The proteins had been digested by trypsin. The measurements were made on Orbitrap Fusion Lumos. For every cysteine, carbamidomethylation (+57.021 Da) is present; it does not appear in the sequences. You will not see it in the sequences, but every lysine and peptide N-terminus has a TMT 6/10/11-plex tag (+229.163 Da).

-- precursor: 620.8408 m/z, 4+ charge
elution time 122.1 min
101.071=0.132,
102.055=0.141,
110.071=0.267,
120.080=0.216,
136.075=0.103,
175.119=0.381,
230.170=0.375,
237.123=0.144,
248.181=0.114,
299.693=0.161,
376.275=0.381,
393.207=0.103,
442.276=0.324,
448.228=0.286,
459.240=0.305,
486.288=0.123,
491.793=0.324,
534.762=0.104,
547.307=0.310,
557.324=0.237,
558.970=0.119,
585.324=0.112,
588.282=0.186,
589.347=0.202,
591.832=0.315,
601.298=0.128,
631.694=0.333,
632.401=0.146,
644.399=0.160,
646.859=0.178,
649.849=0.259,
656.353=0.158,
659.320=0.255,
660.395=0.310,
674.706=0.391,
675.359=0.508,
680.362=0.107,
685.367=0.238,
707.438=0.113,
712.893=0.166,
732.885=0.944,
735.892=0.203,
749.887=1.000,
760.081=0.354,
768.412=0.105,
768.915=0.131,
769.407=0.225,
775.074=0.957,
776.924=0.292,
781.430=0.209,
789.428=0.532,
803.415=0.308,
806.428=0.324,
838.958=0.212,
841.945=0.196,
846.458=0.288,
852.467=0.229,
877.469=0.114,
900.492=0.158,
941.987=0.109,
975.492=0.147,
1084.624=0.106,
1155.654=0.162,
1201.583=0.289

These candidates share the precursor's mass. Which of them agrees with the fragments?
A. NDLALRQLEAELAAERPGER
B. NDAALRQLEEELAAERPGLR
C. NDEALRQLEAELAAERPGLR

Pick C, NDEALRQLEAELAAERPGLR. Looking at matched b and y ions, we get 4 for A, 14 for B and 23 for C.

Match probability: 99%
Fragment assignments: 175.119 y1 | 442.276 y4 | 299.693 y5 2+ | 491.793 y9 2+ | 591.832 y11 2+ | 656.353 y12 2+ | 712.893 y13 2+ | 776.924 y14 2+ | 631.694 y17 3+ | 674.706 y18 3+ | 459.240 b2 | 588.282 b3 | 659.320 b4 | 585.324 b8 2+ | 649.849 b9 2+ | 685.367 b10 2+ | 749.887 b11 2+ | 806.428 b12 2+ | 841.945 b13 2+ | 877.469 b14 2+ | 941.987 b15 2+ | 680.362 b16 3+ | 769.407 b19 3+ | 781.430 y7-NH3 | 852.467 y8-NH3 | 547.307 y10-H2O 2+ | 768.412 y14-NH3 2+ | 846.458 y15-NH3 2+ | 101.071 Q immonium | 102.055 E immonium | 230.170 whole tag | 768.915 y14-NH3 2+ isotope